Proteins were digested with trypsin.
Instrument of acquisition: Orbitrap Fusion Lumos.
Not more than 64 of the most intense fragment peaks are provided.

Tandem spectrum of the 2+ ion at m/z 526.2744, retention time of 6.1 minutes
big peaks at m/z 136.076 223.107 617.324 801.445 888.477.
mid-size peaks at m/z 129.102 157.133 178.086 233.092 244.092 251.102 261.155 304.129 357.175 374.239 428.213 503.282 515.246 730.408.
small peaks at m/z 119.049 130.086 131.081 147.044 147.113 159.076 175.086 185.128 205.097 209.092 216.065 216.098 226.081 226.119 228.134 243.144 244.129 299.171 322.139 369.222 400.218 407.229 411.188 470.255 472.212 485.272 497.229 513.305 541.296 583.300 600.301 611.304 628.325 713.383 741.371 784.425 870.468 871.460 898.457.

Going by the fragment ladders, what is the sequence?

Charge 2+ and m/z 526.2744 put the neutral mass of the precursor at 1050.534 Da.

The y ions, taken from the C-terminus, build up from water plus a proton (19.018):
y1 147.113: +128.095 = K
y2 261.155: +114.042 = N
y3 374.239: +113.084 = L/I
y4 503.282: +129.043 = E
y5 617.324: +114.042 = N
y6 730.408: +113.084 = L/I
y7 801.445: +71.037 = A
y8 888.477: +87.032 = S
From: last y ion; to: whole peptide (MH+); difference: 163.06 = Y

The b series is read from the N-terminus and starts from a proton (1.007):
b2 251.102: +250.095 = possibly S + Y
b3 322.139: +71.037 = A

The sequence assigned to this spectrum is YSAINEINK, and its computed mass is 1050.535 Da. The ladders do not distinguish L from I.

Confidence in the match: very strong, 99%
Ion assignments: 129.102 [y1-H2O], 130.086 [y1-NH3], 131.081 [internal-SA-CO], 136.076 [imm. Y], 147.113 [y1], 157.133 [internal-AI-CO], 159.076 [internal-SA], 185.128 [internal-AI], 216.098 [internal-NE-CO], 223.107 [a2], 226.081 [internal-NE-H2O], 228.134 [internal-IN], 233.092 [b2-H2O], 243.144 [y2-H2O], 244.092 [internal-NE], 244.129 [y2-NH3], 251.102 [b2], 261.155 [y2], 299.171 [internal-AIN], 304.129 [b3-H2O], 322.139 [b3], 357.175 [internal-INE], 374.239 [y3], 428.213 [internal-AINE], 485.272 [y4-H2O], 503.282 [y4], 600.301 [y5-NH3], 617.324 [y5], 713.383 [y6-NH3], 730.408 [y6], 784.425 [y7-NH3], 801.445 [y7], 870.468 [y8-H2O], 888.477 [y8]